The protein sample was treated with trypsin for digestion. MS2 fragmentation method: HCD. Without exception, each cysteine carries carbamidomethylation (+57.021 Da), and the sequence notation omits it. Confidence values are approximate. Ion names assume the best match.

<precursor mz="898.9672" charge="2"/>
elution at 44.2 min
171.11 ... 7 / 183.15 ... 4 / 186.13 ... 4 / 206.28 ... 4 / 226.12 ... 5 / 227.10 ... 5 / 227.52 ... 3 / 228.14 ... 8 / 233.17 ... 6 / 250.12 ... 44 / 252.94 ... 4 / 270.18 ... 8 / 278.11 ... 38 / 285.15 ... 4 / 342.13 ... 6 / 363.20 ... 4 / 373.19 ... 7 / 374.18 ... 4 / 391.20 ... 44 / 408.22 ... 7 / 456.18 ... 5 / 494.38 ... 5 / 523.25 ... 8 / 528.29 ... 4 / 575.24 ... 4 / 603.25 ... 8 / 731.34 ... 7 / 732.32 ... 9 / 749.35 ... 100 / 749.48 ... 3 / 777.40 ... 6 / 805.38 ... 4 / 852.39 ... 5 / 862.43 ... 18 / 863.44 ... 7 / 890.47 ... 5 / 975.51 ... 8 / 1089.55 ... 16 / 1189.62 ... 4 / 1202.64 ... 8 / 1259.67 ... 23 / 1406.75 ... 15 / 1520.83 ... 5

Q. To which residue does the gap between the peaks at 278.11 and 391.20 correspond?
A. A residue mass of 113.08, that of leucine or isoleucine (L/I), matches the observed gap of 113.09.

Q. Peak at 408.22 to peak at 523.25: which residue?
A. The gap is 115.03, which matches aspartate (D), residue mass 115.03.

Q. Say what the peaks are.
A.
mz,ion
408.22,y3 +NFK
523.25,y4 +D
749.35,y6 +PE
862.43,y7 +L
975.51,y8 +L
1089.55,y9 +N
1202.64,y10 +L
1259.67,y11 +G
1406.75,y12 +F
278.11,b2 +NY
391.20,b3 +L
731.34,y6-H2O
732.32,y6-NH3
373.19,b3-H2O
374.18,b3-NH3
805.38,b7-NH3
250.12,a2
363.20,a3
890.47,p-NH3 2+
171.11,GL internal
227.10,PE internal
228.14,LN internal
285.15,GLN internal
342.13,PED internal
456.18,PEDN internal

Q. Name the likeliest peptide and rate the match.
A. NYLFGLNLLPEDNFK
Conf.: almost certain, 99%